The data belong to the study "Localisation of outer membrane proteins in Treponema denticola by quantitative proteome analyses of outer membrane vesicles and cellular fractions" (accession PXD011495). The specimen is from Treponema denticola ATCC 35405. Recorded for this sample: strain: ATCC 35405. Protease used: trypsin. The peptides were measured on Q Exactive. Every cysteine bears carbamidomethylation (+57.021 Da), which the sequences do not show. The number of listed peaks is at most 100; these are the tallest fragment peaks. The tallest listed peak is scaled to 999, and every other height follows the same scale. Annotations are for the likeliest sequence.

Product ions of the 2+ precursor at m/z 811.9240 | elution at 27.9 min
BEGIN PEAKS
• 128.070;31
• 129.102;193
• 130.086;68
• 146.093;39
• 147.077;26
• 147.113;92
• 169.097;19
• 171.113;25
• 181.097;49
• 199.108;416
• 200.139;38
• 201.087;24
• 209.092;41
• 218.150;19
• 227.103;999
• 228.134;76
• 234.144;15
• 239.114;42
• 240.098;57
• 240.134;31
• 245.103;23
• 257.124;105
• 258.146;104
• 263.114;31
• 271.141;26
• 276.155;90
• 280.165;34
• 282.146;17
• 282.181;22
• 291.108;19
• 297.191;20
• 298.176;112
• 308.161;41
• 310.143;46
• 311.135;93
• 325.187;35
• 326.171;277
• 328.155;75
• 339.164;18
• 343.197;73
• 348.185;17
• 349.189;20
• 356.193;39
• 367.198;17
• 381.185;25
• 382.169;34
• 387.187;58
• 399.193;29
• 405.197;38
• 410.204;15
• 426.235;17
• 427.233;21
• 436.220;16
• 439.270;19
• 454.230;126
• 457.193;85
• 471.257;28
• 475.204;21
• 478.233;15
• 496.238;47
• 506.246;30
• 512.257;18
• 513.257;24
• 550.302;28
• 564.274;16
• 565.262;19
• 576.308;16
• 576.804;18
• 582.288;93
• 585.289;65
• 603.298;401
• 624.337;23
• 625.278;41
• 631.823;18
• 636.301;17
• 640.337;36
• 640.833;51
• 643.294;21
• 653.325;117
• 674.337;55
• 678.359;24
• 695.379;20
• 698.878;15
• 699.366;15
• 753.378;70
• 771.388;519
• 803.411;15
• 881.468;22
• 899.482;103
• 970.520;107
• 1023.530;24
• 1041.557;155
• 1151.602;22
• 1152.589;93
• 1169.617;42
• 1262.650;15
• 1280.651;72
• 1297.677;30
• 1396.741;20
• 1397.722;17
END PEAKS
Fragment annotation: [(147.11, "y1+"), (276.16, "y2+"), (405.20, "y3+"), (506.25, "y4+"), (603.30, "y5+"), (674.34, "y6+"), (771.39, "y7+"), (899.48, "y8+"), (970.52, "y9+"), (1041.56, "y10+"), (1169.62, "y11+"), (1297.68, "y12+"), (1396.74, "y13+"), (698.88, "y13++"), (227.10, "b2+"), (326.17, "b3+"), (454.23, "b4+"), (582.29, "b5+"), (653.33, "b6+"), (129.10, "y1-H2O+"), (130.09, "y1-NH3+"), (258.15, "y2-H2O+"), (387.19, "y3-H2O+"), (585.29, "y5-H2O+"), (753.38, "y7-H2O+"), (881.47, "y8-H2O+"), (1151.60, "y11-H2O+"), (1152.59, "y11-NH3+"), (576.31, "y11-H2O++"), (576.80, "y11-NH3++"), (1280.65, "y12-NH3+"), (640.34, "y12-H2O++"), (640.83, "y12-NH3++"), (209.09, "b2-H2O+"), (308.16, "b3-H2O+"), (436.22, "b4-H2O+"), (564.27, "b5-H2O+"), (565.26, "b5-NH3+"), (636.30, "b6-NH3+"), (550.30, "b11-H2O++"), (128.07, "a1+"), (199.11, "a2+"), (298.18, "a3+"), (426.24, "a4+"), (803.41, "parent-NH3++"), (169.10, "internal PA"), (171.11, "internal AV"), (200.14, "internal AK"), (228.13, "internal VQ"), (257.12, "internal QQ"), (271.14, "internal QAA"), (297.19, "internal AKP"), (356.19, "internal VQQ"), (367.20, "internal PAPT"), (427.23, "internal AVQQ"), (457.19, "internal PTEE"), (496.24, "internal PAPTE"), (625.28, "internal PAPTEE")]
Peptide candidates:
  (+26.02)-EAVQQAAKPAPTEEK (probable)
Mods: an acetaldehyde adduct on the N-terminus | Precursor mass error: +1.4 ppm | Matched intensity: 82% | Backbone bonds with an ion: 13 of 14 | From protein: Pathogen-specific surface antigen, putative (TDE_1511, Q73MJ7) | Taxon: Treponema denticola